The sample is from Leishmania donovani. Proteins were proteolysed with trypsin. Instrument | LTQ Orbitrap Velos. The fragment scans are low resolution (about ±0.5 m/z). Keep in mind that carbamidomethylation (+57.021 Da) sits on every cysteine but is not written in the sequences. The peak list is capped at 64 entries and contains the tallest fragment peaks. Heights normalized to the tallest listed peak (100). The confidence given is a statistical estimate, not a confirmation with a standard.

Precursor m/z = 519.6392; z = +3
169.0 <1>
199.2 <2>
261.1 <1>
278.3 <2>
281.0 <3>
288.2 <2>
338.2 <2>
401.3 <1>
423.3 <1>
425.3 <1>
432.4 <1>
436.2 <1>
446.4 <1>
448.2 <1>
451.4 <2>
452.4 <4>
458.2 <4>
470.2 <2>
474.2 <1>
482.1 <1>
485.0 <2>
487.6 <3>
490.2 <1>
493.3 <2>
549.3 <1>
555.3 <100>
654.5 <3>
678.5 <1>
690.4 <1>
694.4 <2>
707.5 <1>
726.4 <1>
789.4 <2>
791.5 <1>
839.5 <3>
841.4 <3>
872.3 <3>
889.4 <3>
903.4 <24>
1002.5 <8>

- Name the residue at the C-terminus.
  Arginine, symbol R.

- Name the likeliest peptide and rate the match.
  {"LYHLYNVVPGILR": "99%"}

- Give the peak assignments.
  y4 458.2, y5 555.3, y5²⁺ 278.3, y6 654.5, b7 903.4, b7²⁺ 452.4, b8 1002.5